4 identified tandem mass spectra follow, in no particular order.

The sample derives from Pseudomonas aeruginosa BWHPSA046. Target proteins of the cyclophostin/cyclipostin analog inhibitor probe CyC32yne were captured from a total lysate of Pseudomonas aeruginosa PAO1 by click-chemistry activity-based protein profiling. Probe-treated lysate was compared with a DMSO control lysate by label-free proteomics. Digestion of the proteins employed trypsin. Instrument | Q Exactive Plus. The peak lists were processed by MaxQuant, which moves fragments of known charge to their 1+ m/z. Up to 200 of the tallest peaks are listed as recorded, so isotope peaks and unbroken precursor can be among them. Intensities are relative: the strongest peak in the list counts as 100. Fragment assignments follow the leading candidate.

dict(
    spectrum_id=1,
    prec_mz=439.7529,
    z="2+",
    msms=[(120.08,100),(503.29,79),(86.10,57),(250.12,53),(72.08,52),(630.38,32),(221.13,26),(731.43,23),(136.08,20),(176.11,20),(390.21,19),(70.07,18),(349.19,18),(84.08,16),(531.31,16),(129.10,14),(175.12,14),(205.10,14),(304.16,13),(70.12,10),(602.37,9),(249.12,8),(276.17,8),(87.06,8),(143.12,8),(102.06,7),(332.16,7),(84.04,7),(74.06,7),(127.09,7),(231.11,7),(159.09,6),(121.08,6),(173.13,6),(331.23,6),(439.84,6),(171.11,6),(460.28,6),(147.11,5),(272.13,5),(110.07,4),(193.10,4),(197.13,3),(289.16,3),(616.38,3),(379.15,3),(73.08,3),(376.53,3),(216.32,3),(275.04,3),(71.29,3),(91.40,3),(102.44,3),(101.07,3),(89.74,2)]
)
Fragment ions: y1 = 147.11 | y3 = 331.23 | y4 = 460.28 | y5 = 531.31 | y6 = 630.38 | y7 = 731.43 | b2 = 249.12 | y1-H2O = 129.10 | b2-H2O = 231.11 | a2 = 221.13 | int VA-CO = 143.12 | int VA = 171.11 | imm. V = 72.08 | imm. T = 74.06 | imm. E-H2O = 84.04 | imm. K-NH3 = 84.08 | imm. L/I = 86.10 | imm. E = 102.06 | imm. F = 120.08 | imm. V 13C = 73.08 | imm. F 13C = 121.08
Best match: FTVAEALK
How sure: almost certain
Could also be: none in contention

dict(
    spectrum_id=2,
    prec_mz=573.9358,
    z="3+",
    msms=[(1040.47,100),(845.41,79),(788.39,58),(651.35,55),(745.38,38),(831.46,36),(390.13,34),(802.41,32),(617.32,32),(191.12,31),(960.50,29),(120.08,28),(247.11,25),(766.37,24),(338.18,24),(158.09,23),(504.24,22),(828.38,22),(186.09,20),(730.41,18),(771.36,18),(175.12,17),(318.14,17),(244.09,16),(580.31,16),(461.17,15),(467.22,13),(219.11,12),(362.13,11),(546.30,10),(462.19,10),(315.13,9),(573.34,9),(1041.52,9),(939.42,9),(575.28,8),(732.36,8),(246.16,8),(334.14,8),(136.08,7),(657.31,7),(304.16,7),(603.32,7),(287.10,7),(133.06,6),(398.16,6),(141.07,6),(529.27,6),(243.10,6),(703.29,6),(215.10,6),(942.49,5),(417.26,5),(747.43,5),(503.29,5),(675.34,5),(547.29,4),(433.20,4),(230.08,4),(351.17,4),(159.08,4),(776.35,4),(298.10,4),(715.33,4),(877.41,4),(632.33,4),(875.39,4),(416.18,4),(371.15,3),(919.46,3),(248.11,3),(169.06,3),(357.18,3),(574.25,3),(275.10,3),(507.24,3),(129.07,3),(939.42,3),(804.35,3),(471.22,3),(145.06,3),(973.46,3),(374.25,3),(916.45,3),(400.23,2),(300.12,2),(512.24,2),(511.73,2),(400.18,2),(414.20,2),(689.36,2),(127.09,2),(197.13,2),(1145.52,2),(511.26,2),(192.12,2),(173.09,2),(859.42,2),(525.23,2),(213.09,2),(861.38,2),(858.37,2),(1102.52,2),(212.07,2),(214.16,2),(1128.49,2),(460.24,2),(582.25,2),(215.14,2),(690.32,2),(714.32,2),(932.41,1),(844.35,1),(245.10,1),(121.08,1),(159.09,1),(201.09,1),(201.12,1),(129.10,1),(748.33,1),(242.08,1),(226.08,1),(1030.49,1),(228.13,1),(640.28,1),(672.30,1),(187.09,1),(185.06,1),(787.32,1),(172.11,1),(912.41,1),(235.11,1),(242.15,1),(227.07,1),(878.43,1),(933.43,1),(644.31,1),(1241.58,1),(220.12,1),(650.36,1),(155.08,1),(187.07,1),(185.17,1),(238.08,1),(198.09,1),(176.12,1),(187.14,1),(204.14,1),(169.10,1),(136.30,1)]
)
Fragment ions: y1 = 175.12 | y7 = 845.41 | y8 = 916.45 | y9 = 973.46 | y10 = 1102.52 | y14+++ = 512.24 | b2 = 186.09 | b8 = 804.35 | b9 = 875.39 | y6-H2O = 714.32 | y7-NH3 = 828.38 | b2-NH3 = 169.06 | b9-NH3 = 858.37 | a2 = 158.09 | a8 = 776.35 | imm. F = 120.08 | imm. F 13C = 121.08 | a2 13C = 159.09 | y1 13C = 176.12 | b2 13C = 187.09
Best match: QGLFDGEGALEQQGDR
How sure: highly likely
Could also be: none in contention

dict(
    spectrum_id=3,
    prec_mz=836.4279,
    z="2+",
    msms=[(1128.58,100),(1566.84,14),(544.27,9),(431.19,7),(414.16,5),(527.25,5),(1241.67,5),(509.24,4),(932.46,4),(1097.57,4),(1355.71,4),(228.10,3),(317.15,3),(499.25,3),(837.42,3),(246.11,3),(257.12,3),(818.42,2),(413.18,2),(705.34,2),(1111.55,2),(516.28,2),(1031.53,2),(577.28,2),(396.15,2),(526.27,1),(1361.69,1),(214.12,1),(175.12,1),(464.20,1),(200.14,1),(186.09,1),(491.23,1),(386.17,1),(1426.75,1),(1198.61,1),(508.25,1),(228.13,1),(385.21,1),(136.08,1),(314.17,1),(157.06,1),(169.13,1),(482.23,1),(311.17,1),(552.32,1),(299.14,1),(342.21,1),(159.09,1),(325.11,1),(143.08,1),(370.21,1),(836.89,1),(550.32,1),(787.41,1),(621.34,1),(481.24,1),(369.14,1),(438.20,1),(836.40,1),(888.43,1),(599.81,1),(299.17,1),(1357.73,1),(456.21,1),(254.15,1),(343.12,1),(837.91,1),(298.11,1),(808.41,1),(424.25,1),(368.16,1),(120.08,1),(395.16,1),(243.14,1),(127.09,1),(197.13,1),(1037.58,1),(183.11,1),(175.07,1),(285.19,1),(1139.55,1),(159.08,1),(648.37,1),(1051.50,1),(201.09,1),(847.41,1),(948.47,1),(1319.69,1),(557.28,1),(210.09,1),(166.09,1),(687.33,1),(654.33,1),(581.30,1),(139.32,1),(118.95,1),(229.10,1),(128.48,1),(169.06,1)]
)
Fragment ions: y1 = 175.12 | y3 = 464.20 | y4 = 577.28 | y5 = 705.34 | y6 = 818.42 | y7 = 932.46 | y8 = 1031.53 | y9 = 1128.58 | y10 = 1241.67 | y10++ = 621.34 | y11 = 1355.71 | y12 = 1426.75 | b2 = 175.07 | b3 = 246.11 | b4 = 317.15 | b5 = 431.19 | b6 = 544.27 | y5-H2O = 687.33 | y9-NH3 = 1111.55 | b2-H2O = 157.06 | b3-H2O = 228.10 | b4-H2O = 299.14 | b5-H2O = 413.18 | b5-NH3 = 414.16 | b6-H2O = 526.27 | b6-NH3 = 527.25 | a6 = 516.28 | int AA = 143.08 | int SA = 159.08 | int PV-CO = 169.13 | int AN = 186.09 | int PV = 197.13 | int NI-CO = 200.14 | int VN = 214.12 | int NI = 228.13 | int AAN = 257.12 | int ANI = 299.17 | int PVN = 311.17 | int AANI = 370.21 | int NIPV = 424.25 | int PVNLQ = 552.32 | b3-H2O 13C = 229.10
Best match: SSAANIPVNLQLC(cam)ER
How sure: almost certain
Could also be: none in contention

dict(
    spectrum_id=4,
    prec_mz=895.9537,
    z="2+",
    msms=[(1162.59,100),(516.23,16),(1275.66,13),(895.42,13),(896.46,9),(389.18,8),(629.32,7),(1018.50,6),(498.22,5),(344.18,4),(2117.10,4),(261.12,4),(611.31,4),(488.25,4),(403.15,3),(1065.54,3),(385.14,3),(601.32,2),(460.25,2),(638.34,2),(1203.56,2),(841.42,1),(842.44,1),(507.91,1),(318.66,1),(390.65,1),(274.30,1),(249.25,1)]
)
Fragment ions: y10 = 1065.54 | y11 = 1162.59 | y12 = 1275.66 | y12++ = 638.34 | b4 = 403.15 | b5 = 516.23 | b6 = 629.32 | b4-H2O = 385.14 | b5-H2O = 498.22 | b6-H2O = 611.31 | a6 = 601.32 | int TEI = 344.18
Best match: GDTEILPGLTSEFGQAR
How sure: highly likely
Could also be: none in contention